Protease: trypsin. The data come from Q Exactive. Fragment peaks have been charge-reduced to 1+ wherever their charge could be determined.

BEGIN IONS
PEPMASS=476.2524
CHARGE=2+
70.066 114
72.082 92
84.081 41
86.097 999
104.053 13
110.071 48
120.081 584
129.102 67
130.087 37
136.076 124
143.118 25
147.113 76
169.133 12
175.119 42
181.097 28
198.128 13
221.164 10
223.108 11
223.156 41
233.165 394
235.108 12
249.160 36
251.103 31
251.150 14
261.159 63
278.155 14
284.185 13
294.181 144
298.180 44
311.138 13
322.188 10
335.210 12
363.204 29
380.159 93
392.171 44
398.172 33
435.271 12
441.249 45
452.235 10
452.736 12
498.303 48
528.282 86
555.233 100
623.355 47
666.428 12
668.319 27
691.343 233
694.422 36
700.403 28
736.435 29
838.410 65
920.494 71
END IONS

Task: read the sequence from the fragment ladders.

The 2+ precursor ion, m/z 476.2524, has neutral mass 950.490 Da.

With water plus a proton (19.018) as the starting point, the y ladder from the C-terminus reads:
y1 147.113: +128.095 = K
y2 294.181: +147.068 = F
y3 441.249: +147.068 = F
y4 528.282: +87.033 = S
y5 691.343: +163.061 = Y
y6 838.410: +147.067 = F
Intact peptide (MH+) less the final y ion: 113.09 = L/I

So the match is LFYSFFK, and its mass works out to 950.490 Da. Caveat: nothing in these steps tells L from I.

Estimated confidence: 99%
Assigned peaks: 86.10 [imm(L/I)]; 120.08 [imm(F)]; 233.17 [a2]; 691.34 [y5]; 294.18 [y2]; 136.08 [imm(Y)]; 380.16 [internal FYS-H2O]; 528.28 [y4]; 147.11 [y1]; 129.10 [y1-H2O]; 838.41 [y6]; 261.16 [b2]; 441.25 [y3]; 84.08 [imm(K-NH3)]; 130.09 [y1-NH3]; 398.17 [internal FYS]; 251.10 [internal YS]; 311.14 [internal FY]; 235.11 [internal SF]; 223.11 [internal YS-CO]